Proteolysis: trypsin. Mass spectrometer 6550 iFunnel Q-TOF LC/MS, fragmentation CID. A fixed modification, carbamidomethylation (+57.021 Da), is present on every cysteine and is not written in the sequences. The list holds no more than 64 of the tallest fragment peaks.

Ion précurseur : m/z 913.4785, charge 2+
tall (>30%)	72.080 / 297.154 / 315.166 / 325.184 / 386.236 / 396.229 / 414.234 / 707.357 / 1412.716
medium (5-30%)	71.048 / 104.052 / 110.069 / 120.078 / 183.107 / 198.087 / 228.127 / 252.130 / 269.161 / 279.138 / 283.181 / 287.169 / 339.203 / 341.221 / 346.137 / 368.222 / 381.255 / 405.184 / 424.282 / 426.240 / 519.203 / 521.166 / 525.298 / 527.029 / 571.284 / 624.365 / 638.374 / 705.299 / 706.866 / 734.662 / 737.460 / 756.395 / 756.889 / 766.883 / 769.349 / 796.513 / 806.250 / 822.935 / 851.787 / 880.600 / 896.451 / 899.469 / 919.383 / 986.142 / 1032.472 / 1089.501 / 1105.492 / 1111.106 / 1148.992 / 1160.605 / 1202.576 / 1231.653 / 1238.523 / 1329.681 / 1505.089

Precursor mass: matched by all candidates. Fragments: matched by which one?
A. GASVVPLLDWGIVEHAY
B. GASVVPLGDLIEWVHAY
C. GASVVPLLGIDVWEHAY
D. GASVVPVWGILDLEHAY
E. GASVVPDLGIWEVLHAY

C.

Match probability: 99%
Fragment matches: 414.234 is b5 | 1412.716 is y12 | 315.166 is b4 | 297.154 is b4-H2O | 72.080 is imm(V) | 396.229 is b5-H2O | 386.236 is a5 | 706.866 is y12^2+ | 1089.501 is y9 | 756.395 is y13^2+ | 287.169 is a4 | 705.299 is y5 | 1202.576 is y10 | 198.087 is b3-H2O | 737.460 is b8 | 624.365 is b7 | 919.383 is y7 | 822.935 is b16^2+ | 1032.472 is y8 | 110.069 is imm(H)